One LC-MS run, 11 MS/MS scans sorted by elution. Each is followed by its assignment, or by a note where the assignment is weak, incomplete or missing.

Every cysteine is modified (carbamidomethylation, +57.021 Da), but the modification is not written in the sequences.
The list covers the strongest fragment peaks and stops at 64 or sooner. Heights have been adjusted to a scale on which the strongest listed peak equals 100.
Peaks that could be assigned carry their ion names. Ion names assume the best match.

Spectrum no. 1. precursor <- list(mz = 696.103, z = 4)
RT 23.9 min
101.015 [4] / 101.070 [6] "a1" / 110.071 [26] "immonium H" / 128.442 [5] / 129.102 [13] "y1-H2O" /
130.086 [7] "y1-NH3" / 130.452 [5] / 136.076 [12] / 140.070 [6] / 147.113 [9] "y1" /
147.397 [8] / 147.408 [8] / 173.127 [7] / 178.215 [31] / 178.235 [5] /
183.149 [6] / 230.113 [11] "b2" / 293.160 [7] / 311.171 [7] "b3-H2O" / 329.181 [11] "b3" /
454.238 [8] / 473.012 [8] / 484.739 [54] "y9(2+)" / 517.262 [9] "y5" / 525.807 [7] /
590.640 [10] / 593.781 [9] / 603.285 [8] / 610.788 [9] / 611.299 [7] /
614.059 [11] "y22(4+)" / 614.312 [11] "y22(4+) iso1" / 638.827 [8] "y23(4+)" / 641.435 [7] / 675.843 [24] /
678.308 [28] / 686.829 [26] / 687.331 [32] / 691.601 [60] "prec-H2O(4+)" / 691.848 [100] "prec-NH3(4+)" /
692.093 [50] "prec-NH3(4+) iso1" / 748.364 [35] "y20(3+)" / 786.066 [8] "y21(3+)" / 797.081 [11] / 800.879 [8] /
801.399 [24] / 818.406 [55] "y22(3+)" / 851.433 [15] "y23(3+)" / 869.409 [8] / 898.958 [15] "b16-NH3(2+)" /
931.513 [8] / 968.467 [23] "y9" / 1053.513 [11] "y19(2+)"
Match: QTVPIHAANLHIM(ox)HPHPPQEPSADK - high, 90%
Cleavages seen: 8 of 24

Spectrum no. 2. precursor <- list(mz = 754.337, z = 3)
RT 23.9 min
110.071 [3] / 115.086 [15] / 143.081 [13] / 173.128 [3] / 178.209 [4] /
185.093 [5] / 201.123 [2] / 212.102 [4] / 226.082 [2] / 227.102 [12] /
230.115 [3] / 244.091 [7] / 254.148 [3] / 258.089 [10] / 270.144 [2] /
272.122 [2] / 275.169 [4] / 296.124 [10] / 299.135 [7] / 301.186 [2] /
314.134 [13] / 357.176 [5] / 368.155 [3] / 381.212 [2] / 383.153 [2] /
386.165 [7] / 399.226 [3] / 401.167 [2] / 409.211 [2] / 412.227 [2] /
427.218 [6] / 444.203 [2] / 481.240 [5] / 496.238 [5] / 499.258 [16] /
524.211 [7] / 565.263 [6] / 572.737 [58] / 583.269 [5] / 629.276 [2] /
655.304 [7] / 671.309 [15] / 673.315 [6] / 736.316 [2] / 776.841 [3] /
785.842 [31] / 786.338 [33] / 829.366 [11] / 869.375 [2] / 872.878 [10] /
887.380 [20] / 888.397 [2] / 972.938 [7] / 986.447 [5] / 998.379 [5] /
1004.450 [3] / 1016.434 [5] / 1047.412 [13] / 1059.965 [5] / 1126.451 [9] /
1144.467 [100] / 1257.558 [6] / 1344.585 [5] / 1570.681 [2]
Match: not identified

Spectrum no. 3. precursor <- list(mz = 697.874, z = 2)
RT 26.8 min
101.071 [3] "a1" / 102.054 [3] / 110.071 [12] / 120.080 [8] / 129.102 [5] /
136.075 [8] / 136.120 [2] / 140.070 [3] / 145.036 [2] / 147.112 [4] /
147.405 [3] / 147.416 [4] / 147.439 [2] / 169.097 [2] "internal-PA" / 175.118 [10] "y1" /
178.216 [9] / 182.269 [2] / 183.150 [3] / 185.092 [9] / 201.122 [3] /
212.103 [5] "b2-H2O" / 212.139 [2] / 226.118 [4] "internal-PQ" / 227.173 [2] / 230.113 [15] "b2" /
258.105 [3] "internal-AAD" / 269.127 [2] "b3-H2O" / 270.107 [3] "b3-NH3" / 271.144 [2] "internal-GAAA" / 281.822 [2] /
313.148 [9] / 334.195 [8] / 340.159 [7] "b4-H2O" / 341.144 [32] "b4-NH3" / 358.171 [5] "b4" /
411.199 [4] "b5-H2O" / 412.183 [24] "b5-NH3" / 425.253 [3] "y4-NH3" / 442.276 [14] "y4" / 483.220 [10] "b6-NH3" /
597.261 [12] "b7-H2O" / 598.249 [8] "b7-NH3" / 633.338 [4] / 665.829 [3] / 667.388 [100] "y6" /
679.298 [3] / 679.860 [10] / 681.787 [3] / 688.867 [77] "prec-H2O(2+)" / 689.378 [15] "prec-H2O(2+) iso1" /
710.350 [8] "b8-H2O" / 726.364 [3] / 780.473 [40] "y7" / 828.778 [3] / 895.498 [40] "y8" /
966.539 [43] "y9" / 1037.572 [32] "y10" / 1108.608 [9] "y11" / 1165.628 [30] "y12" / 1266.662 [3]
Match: QTGAAADIPQPAVR - very high, 99%
Cleavages seen: 9 of 13

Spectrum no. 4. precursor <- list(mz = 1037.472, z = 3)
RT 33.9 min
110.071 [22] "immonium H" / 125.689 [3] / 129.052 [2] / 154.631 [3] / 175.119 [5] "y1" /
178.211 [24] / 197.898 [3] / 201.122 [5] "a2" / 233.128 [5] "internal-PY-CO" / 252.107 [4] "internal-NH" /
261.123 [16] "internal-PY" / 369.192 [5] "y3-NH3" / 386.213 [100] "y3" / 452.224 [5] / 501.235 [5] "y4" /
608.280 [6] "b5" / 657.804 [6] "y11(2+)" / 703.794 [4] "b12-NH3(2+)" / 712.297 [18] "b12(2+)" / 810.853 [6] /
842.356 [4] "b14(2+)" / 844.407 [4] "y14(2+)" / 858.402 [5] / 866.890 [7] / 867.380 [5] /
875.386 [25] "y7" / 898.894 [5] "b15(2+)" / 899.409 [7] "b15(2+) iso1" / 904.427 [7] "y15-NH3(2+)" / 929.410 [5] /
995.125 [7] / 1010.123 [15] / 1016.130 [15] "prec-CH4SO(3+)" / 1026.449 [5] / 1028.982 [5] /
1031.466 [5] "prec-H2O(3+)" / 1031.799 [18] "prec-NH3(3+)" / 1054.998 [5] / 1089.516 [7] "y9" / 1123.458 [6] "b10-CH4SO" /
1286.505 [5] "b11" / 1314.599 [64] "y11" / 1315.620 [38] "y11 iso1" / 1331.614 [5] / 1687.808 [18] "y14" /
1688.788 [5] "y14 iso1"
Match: EVNHQNM(ox)GM(ox)NVHPYIPQVDSWTDPNR - high, 90%
Cleavages seen: 10 of 25

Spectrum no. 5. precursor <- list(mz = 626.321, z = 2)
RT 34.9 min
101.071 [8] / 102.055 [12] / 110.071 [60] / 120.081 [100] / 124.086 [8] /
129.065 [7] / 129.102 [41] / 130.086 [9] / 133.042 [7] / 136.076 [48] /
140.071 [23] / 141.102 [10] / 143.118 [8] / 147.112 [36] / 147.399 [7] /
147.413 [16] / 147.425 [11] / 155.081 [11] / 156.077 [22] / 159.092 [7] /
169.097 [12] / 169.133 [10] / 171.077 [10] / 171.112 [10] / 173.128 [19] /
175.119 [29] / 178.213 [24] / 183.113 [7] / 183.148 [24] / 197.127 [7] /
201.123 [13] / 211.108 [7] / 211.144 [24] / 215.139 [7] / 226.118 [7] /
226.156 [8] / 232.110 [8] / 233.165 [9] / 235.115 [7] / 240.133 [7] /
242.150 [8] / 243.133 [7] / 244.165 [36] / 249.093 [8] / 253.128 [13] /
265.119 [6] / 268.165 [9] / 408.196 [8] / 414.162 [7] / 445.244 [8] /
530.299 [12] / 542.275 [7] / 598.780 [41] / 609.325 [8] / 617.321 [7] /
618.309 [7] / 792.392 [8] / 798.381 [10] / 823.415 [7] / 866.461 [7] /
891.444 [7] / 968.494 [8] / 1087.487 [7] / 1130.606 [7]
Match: not identified

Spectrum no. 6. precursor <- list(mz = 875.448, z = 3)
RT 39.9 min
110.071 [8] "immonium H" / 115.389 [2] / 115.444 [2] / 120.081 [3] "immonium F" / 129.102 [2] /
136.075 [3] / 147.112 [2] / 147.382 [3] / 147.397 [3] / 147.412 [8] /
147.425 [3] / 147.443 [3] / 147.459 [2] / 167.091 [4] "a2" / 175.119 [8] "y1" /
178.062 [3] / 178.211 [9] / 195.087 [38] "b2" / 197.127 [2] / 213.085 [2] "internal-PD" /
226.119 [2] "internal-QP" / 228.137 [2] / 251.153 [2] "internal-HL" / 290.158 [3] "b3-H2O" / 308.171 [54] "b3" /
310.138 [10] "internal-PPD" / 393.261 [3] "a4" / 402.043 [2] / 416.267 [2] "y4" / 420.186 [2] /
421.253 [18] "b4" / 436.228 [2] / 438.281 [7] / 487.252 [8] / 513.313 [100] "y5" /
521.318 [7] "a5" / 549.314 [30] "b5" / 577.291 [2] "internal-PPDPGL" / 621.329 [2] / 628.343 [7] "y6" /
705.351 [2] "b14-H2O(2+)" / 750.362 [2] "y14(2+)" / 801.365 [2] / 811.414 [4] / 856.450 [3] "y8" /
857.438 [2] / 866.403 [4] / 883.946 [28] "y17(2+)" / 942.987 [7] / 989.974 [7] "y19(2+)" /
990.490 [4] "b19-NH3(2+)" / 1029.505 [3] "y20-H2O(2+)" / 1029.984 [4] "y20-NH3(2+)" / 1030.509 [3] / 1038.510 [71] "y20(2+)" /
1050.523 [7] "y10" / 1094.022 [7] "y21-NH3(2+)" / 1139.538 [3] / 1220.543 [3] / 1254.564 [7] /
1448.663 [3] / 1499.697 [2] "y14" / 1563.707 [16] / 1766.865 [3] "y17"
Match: GHLLQPPDPGLTSNFGHLDDPGLAR - very high, 99%
Cleavages seen: 13 of 24

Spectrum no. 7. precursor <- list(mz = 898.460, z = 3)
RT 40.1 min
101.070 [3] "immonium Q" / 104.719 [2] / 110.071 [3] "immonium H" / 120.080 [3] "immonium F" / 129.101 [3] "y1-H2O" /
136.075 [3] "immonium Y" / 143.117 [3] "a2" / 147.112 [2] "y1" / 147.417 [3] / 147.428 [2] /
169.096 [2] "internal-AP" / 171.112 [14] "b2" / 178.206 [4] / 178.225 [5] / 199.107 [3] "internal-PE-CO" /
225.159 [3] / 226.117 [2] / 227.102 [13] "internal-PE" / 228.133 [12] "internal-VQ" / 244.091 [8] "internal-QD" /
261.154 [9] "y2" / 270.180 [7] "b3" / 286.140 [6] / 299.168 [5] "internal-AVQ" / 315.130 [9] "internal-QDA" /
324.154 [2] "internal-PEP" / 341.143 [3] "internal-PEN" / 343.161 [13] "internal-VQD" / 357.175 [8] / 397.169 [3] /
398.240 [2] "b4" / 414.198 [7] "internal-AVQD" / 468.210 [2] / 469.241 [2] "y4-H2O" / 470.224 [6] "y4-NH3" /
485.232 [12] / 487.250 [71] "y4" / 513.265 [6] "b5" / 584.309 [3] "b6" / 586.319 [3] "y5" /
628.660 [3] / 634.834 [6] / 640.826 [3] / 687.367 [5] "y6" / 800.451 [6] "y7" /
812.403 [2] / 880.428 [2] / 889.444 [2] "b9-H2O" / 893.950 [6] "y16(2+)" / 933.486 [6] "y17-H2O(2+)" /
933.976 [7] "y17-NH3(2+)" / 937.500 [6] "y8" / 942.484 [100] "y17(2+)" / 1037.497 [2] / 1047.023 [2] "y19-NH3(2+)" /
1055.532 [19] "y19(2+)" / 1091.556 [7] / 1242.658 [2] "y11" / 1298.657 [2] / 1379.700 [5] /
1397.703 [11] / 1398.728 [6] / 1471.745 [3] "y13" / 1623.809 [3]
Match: VAVQDAPEPPAFTQAAYHLTVPENK - very high, 99%
Cleavages seen: 16 of 24

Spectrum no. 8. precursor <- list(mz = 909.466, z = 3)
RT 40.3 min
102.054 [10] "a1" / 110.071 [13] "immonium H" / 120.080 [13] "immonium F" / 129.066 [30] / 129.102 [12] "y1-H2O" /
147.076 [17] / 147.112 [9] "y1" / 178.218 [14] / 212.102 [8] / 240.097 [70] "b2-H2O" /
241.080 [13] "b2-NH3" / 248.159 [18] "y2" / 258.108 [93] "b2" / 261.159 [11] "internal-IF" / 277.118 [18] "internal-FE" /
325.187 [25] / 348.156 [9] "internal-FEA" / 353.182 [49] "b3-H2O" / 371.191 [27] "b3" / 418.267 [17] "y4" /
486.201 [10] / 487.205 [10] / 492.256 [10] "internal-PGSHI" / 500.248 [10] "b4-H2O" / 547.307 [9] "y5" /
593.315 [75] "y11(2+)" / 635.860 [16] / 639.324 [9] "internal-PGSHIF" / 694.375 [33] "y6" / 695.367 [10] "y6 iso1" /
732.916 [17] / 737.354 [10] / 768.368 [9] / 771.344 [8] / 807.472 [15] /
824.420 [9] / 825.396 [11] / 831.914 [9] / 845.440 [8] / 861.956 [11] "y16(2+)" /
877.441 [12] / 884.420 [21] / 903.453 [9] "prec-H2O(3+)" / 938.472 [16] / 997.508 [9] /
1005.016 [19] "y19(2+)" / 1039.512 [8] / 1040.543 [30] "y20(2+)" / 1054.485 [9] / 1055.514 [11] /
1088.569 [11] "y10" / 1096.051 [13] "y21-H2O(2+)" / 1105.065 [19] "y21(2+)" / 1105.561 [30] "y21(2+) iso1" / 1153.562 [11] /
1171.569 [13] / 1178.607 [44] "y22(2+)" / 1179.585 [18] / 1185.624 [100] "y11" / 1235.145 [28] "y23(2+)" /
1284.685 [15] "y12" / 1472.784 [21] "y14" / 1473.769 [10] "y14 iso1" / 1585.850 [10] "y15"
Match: EQIFEASQAHLSTVPGSHIFEGITK - very high, 99%
Cleavages seen: 16 of 24

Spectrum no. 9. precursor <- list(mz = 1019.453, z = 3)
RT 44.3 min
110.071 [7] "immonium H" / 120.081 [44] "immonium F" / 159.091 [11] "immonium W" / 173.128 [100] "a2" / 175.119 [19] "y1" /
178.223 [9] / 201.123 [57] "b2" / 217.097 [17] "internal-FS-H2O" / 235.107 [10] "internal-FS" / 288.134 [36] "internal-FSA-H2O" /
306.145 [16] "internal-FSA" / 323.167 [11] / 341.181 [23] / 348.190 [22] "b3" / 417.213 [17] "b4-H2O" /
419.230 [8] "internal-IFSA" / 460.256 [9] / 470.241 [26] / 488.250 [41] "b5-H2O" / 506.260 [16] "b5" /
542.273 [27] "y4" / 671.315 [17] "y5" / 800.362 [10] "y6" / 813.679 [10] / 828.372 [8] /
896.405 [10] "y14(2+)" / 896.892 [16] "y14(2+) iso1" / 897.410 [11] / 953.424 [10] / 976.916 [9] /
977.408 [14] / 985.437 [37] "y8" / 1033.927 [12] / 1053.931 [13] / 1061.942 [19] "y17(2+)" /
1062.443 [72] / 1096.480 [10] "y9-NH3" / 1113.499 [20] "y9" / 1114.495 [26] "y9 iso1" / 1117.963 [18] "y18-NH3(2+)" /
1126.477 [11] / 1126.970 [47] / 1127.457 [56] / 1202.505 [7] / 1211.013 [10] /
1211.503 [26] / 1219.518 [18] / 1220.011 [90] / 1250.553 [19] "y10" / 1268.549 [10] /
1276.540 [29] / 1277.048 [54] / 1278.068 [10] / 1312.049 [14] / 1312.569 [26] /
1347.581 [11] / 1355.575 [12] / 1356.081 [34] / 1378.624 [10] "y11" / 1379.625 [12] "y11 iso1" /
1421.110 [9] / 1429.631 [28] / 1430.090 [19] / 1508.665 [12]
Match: SIFSAIWEGNCHFEQHQGQEEGYFR - very high, 99%
Cleavages seen: 13 of 24

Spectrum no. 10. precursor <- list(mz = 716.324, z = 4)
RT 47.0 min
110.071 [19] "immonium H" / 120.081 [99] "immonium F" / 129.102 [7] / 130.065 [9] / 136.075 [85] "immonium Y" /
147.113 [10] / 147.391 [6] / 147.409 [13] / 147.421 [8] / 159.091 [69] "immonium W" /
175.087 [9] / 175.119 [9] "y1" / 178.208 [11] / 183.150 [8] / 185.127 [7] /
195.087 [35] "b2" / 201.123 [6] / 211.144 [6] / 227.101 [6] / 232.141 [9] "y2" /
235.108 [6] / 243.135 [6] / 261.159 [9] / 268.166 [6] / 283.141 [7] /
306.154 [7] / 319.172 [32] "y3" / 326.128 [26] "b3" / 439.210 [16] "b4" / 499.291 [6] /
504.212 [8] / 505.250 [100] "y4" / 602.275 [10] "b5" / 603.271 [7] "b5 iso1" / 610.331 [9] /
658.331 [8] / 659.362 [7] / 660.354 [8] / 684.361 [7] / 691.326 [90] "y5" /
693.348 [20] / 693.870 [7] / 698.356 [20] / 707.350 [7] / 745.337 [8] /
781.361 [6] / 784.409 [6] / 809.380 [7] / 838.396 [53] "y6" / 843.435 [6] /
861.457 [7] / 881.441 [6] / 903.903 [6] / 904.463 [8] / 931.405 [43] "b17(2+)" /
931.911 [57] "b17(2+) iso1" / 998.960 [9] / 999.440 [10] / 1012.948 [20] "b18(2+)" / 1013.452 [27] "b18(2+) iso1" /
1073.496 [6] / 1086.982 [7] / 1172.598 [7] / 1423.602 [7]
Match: GHMLYLTGDRGIMDEDGYFWWSGR - high, 90%
Cleavages seen: 11 of 23

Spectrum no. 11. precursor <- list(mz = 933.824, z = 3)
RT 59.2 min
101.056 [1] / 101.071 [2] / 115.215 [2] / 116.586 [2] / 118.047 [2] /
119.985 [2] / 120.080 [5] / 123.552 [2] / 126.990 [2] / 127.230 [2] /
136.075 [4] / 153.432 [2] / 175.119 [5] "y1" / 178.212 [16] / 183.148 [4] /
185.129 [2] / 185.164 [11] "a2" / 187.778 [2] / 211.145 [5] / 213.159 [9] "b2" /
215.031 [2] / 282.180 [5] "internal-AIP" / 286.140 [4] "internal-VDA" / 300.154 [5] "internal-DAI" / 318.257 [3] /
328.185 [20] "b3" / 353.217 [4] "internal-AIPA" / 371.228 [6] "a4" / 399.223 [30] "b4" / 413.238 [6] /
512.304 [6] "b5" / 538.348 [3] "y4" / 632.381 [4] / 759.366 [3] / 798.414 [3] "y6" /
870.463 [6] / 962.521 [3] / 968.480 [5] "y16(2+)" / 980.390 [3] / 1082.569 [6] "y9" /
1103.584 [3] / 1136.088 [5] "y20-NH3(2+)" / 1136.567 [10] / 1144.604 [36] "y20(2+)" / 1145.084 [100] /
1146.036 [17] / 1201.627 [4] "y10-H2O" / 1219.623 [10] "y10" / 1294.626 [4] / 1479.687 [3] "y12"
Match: LVDAIPALADELVMEHGNLMEHLLR - high, 90%
Cleavages seen: 11 of 24

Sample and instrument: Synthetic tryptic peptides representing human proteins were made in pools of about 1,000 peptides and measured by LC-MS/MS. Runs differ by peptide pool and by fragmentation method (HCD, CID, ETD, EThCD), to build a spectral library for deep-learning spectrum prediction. The instrument was Orbitrap Fusion ETD, and the fragmentation method was HCD. The peptides are synthetic standards.